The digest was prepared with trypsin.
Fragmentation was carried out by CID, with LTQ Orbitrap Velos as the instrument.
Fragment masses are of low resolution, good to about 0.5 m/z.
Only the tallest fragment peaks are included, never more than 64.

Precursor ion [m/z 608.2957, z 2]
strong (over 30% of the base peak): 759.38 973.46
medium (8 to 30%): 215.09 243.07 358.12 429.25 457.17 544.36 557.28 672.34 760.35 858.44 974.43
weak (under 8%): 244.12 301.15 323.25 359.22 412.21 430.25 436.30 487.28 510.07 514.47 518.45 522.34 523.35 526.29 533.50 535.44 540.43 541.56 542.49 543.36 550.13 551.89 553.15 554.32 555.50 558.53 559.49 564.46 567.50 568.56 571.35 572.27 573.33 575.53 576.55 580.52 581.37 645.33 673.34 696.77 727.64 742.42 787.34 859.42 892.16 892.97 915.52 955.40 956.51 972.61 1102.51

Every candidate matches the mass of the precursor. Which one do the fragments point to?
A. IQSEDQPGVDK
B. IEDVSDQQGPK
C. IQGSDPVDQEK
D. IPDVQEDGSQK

IEDVSDQQGPK, listed as B. The b and y ion matches total 5 for A, 18 for B, 5 for C and 3 for D.

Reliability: firm
Assignments:
| m/z | ion |
|---|---|
| 215.09 | a2 |
| 243.07 | b2 |
| 244.12 | y2 |
| 301.15 | y3 |
| 358.12 | b3 |
| 359.22 | b3 iso1 |
| 412.21 | y4-NH3 |
| 429.25 | y4 |
| 430.25 | y4 iso1 |
| 457.17 | b4 |
| 487.28 | y9++ |
| 526.29 | b5-H2O |
| 544.36 | b5 |
| 557.28 | y5 |
| 672.34 | y6 |
| 673.34 | y6 iso1 |
| 742.42 | y7-NH3 |
| 759.38 | y7 |
| 760.35 | y7 iso1 |
| 787.34 | b7 |
| 858.44 | y8 |
| 859.42 | y8 iso1 |
| 915.52 | b8 |
| 956.51 | y9-NH3 |
| 973.46 | y9 |
| 974.43 | y9 iso1 |
| 1102.51 | y10 |